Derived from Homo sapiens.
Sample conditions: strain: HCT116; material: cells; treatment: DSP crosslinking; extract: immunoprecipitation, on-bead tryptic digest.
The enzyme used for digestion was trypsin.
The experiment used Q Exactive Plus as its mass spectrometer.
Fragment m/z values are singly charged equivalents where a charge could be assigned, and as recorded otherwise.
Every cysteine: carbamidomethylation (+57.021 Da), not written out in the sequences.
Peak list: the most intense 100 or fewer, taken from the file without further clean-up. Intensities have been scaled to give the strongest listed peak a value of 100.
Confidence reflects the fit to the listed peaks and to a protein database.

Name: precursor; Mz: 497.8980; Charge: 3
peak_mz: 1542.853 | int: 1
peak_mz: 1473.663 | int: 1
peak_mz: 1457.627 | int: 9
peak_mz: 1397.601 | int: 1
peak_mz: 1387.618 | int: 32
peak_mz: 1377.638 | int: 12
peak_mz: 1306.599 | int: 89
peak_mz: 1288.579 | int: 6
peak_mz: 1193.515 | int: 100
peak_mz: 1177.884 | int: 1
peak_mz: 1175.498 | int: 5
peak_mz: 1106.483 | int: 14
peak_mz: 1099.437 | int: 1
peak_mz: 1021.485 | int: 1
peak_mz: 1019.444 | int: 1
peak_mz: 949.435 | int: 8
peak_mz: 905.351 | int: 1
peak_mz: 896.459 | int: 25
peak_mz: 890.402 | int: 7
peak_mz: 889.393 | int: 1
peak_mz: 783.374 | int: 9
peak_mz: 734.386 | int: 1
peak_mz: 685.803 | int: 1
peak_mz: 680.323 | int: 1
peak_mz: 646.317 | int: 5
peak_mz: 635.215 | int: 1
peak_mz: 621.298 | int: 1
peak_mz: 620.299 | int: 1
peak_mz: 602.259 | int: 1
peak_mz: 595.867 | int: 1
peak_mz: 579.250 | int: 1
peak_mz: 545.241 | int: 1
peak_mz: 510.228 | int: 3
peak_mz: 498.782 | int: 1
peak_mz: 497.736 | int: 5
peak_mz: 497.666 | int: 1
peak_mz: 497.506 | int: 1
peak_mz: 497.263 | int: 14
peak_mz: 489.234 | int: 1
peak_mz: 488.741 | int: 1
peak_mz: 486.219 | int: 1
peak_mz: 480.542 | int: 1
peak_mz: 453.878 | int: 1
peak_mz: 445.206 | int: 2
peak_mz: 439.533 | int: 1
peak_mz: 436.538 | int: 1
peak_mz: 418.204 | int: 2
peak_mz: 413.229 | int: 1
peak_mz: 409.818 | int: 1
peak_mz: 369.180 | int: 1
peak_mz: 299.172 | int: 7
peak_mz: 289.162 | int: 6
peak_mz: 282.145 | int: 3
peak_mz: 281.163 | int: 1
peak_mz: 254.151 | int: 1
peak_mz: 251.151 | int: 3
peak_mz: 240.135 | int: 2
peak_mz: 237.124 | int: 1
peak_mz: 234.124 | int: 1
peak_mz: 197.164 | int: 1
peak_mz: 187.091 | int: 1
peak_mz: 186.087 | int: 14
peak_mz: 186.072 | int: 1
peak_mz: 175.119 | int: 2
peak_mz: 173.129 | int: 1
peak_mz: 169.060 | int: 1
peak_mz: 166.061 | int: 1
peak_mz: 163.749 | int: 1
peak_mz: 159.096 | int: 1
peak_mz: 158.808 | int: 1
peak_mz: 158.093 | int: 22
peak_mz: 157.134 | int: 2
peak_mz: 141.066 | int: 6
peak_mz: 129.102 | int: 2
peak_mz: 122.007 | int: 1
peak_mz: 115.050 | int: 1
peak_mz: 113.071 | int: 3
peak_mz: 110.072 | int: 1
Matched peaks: 1193.515 is y10, 1306.599 is y11, 158.093 is a2, 1106.483 is y9, 186.087 is b2, 1377.638 is y12, 299.172 is b3, 890.402 is y7, 289.162 is y2, 1288.579 is y11-H2O, 1175.498 is y10-H2O, 510.228 is y8++, 282.145 is b3-NH3, 418.204 is y3, 175.119 is y1, 281.163 is b3-H2O, 187.091 is b2 M+1, 159.096 is a2 M+1, 1019.444 is y8, 169.060 is b2-NH3, 369.180 is b4-NH3, 680.323 is y12-H2O++
Putative peptide: NALSSENSRDENR
Conf.: 99%
Modified residues: none
Theoretical neutral mass: 1490.6710 Da
Share of listed intensity explained: 66%
Bonds covered: 9 of 12
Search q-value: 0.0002
From protein: Isoform 1c of Oxysterol-binding protein-related protein 3 (OSBPL3, Q9H4L5-3)
Protein positions: 382-394
Protein's organism: Homo sapiens
Measured neutral mass: 1490.672 Da
Residues the ladder does not order: N7-D10